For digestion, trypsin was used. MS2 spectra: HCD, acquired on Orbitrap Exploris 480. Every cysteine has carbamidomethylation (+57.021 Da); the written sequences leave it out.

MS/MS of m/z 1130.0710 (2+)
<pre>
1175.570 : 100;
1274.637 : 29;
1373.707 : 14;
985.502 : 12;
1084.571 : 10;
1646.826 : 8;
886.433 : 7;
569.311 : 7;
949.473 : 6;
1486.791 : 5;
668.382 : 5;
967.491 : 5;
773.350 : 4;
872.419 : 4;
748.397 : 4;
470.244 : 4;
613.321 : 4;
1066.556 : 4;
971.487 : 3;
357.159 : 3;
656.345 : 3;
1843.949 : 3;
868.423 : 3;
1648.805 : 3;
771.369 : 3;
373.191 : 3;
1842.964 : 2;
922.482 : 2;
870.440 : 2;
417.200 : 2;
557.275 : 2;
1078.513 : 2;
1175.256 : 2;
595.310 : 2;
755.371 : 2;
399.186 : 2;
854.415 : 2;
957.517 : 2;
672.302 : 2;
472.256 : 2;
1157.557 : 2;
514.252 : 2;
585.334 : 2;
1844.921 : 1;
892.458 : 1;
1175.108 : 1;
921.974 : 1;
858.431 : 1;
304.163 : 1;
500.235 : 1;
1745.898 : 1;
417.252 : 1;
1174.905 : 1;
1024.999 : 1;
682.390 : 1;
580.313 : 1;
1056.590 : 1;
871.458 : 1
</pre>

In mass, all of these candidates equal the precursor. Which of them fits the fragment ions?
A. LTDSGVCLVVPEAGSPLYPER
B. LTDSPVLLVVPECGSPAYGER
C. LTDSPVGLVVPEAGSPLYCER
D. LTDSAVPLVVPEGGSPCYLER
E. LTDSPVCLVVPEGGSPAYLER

Option E: LTDSPVCLVVPEGGSPAYLER. Counting the matched b and y ions gives 4 for A, 8 for B, 8 for C, 6 for D and 22 for E.

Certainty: high
What each peak is: 304.163 y2 | 417.252 y3 | 580.313 y4 | 748.397 y6 | 892.458 y8 | 949.473 y9 | 1078.513 y10 | 1175.570 y11 | 1274.637 y12 | 1373.707 y13 | 1486.791 y14 | 1646.826 y15 | 1745.898 y16 | 1842.964 y17 | 921.974 y17++ | 417.200 b4 | 514.252 b5 | 613.321 b6 | 773.350 b7 | 886.433 b8 | 985.502 b9 | 1084.571 b10 | 1157.557 y11-H2O | 399.186 b4-H2O | 595.310 b6-H2O | 868.423 b8-H2O | 967.491 b9-H2O | 1066.556 b10-H2O | 357.159 internal-PVC | 373.191 internal-VCL | 470.244 internal-PVCL | 472.256 internal-VCLV | 569.311 internal-PVCLV | 668.382 internal-PVCLVV | 922.482 y17++ isotope